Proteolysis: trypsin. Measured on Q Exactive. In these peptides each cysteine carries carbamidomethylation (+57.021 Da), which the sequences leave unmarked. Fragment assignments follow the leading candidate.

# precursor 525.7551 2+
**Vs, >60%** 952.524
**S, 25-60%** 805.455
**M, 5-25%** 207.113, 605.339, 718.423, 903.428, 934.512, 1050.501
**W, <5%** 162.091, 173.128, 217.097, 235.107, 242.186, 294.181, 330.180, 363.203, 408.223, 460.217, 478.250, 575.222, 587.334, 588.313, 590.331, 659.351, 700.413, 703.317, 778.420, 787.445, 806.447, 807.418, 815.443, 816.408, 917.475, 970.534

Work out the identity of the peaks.
294.181 [y2] | 575.222 [y4] | 703.317 [y5] | 816.408 [y6] | 903.428 [y7] | 235.107 [b2] | 590.331 [b5] | 363.203 [y3-H3PO4] | 605.339 [y5-H3PO4] | 718.423 [y6-H3PO4] | 805.455 [y7-H3PO4] | 217.097 [b2-H2O] | 330.180 [b3-H2O] | 659.351 [b6-H3PO4] | 207.113 [a2] | 1050.501 [precursor]

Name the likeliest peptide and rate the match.
1) FSLKNS[Phospho]FK: 0.99

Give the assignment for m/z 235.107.
At m/z 235.107: b2, corresponding to the first 2 residues (FS), charge 1+.

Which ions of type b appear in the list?
b2 and b5.

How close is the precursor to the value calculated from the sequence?
By calculation the m/z is 525.7546, which means an error of +0.9 ppm.

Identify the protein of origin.
MARCKS-related protein-like (LOC113112380, A0A6P6QKM3, Carassius auratus), residues 95 to 102; the same sequence is also encoded elsewhere (other genes: 3).